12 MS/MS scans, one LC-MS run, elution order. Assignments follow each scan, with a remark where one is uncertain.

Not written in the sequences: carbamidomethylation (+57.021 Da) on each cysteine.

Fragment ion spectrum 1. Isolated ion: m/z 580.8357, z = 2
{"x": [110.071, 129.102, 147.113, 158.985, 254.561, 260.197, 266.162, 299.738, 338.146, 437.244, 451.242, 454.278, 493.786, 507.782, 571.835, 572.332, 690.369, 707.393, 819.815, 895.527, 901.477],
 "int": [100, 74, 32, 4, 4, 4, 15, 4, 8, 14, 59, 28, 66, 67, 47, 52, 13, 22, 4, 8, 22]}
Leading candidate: HKGRLN[Deamidated]GHIK
Reliability: medium
Other candidates: nothing close
Fragment ions: 110.071 is immonium H; 129.102 is y1-H2O; 147.113 is y1; 260.197 is y2; 266.162 is b2; 451.242 is b8++; 454.278 is y4; 507.782 is b9++; 571.835 is parent-H2O++; 572.332 is parent-H2O++ isotope; 690.369 is b6-NH3; 707.393 is b6; 901.477 is b8

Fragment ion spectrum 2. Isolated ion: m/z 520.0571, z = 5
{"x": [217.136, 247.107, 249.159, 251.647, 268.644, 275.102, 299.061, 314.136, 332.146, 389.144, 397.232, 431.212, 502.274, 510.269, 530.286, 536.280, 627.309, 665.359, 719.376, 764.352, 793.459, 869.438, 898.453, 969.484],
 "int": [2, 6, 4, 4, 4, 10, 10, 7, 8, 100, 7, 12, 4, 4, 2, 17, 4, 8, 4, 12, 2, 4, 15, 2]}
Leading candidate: HGHVVEQGDAQAIFHAPQHPYTR picked at isotope +1
Reliability: fairly high
Other candidates: nothing close
Formula: C115H167N37O33
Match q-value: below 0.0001
Residues the ladder does not order: H1-H3, E6-Q11, A12-I13, F14-H15, P17-H19, P20-R23
Fragment ions: 268.644 is y4++; 314.136 is b3-H2O; 332.146 is b3; 431.212 is b4; 530.286 is b5; 536.280 is y4; 627.309 is y10++; 719.376 is y12++; 898.453 is y7; 969.484 is y8

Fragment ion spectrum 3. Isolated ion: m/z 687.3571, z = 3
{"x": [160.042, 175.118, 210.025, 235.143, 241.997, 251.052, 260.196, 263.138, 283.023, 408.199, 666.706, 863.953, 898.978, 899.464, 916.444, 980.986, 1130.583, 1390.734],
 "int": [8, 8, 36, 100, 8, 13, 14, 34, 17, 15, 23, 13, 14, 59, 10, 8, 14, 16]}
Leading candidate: VYAGAAHPHTAQ[Deamidated]QPQELKI
Reliability: very low
Other candidates: VYAGAAHPHTAQQPQ[Deamidated]ELKI [very low]; VYAGAAHPHTAQQ[Deamidated]PQELKI [very low]
The peaks do not settle the modification site.
Fragment ions for the first candidate: 235.143 is a2; 260.196 is y2; 263.138 is b2; 863.953 is y16++; 899.464 is y17++; 980.986 is y18++; 1390.734 is y12

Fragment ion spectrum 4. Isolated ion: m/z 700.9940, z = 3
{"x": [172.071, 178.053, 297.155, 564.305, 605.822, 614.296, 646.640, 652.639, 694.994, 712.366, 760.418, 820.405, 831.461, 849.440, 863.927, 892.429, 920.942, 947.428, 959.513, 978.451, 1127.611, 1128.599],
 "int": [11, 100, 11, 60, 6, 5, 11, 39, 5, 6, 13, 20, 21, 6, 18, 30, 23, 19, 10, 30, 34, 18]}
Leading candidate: GSN[Deamidated]GGSTDCTGKKGEDLFLR picked at isotope +1
Reliability: fairly high
Other candidates: nothing close
Formula: C85H138N26O34S
Residues the ladder does not order: G1-S2, T7-D8, C9-K13, G14-R20
Fragment ions: 614.296 is y17+++; 652.639 is y18+++; 712.366 is y12++; 820.405 is y14++; 849.440 is y7; 863.927 is y15++; 892.429 is y16++; 920.942 is y17++; 978.451 is y18++

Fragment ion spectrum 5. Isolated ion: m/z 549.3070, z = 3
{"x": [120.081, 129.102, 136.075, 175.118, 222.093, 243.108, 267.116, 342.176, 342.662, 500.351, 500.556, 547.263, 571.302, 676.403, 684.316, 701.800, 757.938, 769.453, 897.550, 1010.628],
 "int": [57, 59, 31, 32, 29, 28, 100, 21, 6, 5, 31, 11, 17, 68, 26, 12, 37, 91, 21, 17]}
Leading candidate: MYGGQVIKPGN[Deamidated]IIVR
Reliability: fairly high
Other candidates: nothing close
Formula: C74H124N20O20S
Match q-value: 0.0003
Residues the ladder does not order: G3-V6, P9-N11, I12-V14
Fragment ions: 136.075 is immonium Y; 175.118 is y1; 243.108 is internal GGQ; 267.116 is a2; 342.176 is internal GGQV; 500.351 is y4; 676.403 is y13++; 757.938 is y14++; 769.453 is y7; 897.550 is y8; 1010.628 is y9

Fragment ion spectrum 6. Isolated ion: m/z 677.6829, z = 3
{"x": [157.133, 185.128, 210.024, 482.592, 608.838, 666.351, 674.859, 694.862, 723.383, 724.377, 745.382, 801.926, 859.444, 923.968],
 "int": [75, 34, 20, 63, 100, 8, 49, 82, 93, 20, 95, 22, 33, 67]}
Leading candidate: ALEDLTGN[Deamidated]GVSLNTSLNRR
Reliability: fairly high
Other candidates: nothing close
Formula: C83H143N27O32
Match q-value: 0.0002
Residues the ladder does not order: A1-L2, G9-R19
Fragment ions: 157.133 is a2; 185.128 is b2; 608.838 is y11++; 666.351 is y12++; 694.862 is y13++; 745.382 is y14++; 801.926 is y15++; 859.444 is y16++; 923.968 is y17++

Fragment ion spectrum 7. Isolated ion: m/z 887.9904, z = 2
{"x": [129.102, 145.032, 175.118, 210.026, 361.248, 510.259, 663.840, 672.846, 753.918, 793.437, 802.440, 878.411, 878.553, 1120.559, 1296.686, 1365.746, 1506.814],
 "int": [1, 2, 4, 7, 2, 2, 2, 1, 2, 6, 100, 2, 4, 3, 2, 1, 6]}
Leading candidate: VAPPLSDSEPGLHLTLK picked at isotope +1
Reliability: fairly high
Other candidates: nothing close
Formula: C80H132N20O25
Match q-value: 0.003
Residues the ladder does not order: V1-A2, P4-L5, S6-E9, P10-L14, T15-K17
Fragment ions: 129.102 is y1-H2O; 361.248 is y3; 510.259 is internal PPLSD; 753.918 is y14++; 793.437 is y15-H2O++; 802.440 is y15++; 878.553 is y8; 1296.686 is y12; 1506.814 is y14

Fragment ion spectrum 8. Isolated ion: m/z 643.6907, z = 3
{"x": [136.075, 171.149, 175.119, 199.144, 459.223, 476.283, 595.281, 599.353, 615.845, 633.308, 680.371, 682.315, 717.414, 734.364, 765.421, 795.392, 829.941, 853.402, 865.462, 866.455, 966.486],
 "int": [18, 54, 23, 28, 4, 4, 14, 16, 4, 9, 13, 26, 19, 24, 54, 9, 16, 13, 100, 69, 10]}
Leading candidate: VVAEGIETPEQLAFLRR picked at isotope +1
Reliability: fairly high
Other candidates: nothing close
Formula: C86H142N24O26
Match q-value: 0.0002
Residues the ladder does not order: G5-I6, T8-R16
Fragment ions: 171.149 is a2; 175.119 is y1; 199.144 is b2; 615.845 is y10++; 680.371 is y11++; 765.421 is y13++; 829.941 is y14++; 865.462 is y15++

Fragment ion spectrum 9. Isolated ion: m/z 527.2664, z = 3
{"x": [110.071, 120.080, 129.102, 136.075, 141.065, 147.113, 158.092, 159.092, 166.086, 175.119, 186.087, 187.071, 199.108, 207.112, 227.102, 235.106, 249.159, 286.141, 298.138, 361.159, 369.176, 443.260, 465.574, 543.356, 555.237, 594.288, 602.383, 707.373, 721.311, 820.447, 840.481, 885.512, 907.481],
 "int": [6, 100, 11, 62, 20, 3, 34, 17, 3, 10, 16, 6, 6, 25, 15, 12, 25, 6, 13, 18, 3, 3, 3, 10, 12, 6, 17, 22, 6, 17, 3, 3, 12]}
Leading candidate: ADSFGTDPWIQTLK picked at isotope +1
Reliability: medium
Other candidates: nothing close
Fragment ions: 120.080 is immonium F; 129.102 is y1-H2O; 147.113 is y1; 159.092 is immonium W; 187.071 is b2; 443.260 is y7++; 602.383 is y5; 885.512 is y7

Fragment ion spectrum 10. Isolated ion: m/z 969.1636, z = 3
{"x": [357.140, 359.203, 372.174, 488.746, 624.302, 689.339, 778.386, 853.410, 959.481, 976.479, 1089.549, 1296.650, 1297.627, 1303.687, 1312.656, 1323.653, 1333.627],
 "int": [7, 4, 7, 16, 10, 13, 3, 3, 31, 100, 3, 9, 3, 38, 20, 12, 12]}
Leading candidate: VLGVDLIDVSSGGTSVNAEIPTGPGYQTR picked at isotope +3
Reliability: low
Other candidates: VLGVDLIDVSSGGTSVN[Deamidated]AEIPTGPGYQTR picked at isotope +2 [very low]
Deamidation and a 13C precursor both add about 1 Da.
Fragment ions for the first candidate: 488.746 is y9++; 624.302 is y5; 778.386 is y7; 976.479 is y9; 1089.549 is y10

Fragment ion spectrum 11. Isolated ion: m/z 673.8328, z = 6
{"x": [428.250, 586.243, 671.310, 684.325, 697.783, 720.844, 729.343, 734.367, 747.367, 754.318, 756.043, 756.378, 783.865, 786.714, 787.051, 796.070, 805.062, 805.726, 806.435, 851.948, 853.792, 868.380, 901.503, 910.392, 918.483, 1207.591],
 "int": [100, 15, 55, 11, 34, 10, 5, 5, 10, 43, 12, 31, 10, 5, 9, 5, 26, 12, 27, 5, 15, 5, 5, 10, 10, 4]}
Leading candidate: HLSEDEAQKTLDQALPFRDAFIAVGLDSSEMGHPPSK picked at isotope +1
Reliability: fairly high
Other candidates: nothing close
Formula: C176H274N48O59S
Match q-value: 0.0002
Residues the ladder does not order: H1-Q8, K9-D12, Q13-A20, I22-A23, G25-H33, P34-K37
Fragment ions: 428.250 is y4; 671.310 is y13++; 684.325 is b12++; 720.844 is y14++; 734.367 is internal PFRDAF; 756.043 is b20+++; 756.378 is b20+++ isotope; 805.062 is b21+++; 910.392 is b8

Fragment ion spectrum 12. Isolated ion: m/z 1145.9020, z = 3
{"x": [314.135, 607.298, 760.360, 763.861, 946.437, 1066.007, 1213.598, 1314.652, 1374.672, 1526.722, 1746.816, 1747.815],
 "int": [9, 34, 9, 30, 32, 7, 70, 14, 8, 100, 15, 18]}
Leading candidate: ASAGLILSEATSVSPM[Oxidation]GVGYPDTPGIWNDEQVR picked at isotope +2
Reliability: low
Other candidates: nothing close
Fragment ions: 314.135 is internal PDT; 607.298 is y10++; 760.360 is y6; 763.861 is y13++; 946.437 is y7; 1213.598 is y10; 1314.652 is y11; 1526.722 is y13; 1746.816 is y15; 1747.815 is y15 isotope

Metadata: The sample comes from Pseudomonas putida KT2440. Conditions of this sample: strain: PaW85 (KT2440 isogenic); material: whole cells; genotype: rluA deletion; medium: M9 glucose + casamino acids; time: mid-log phase. The peptides result from digestion with trypsin. Measurements were performed with LTQ Orbitrap XL as the instrument.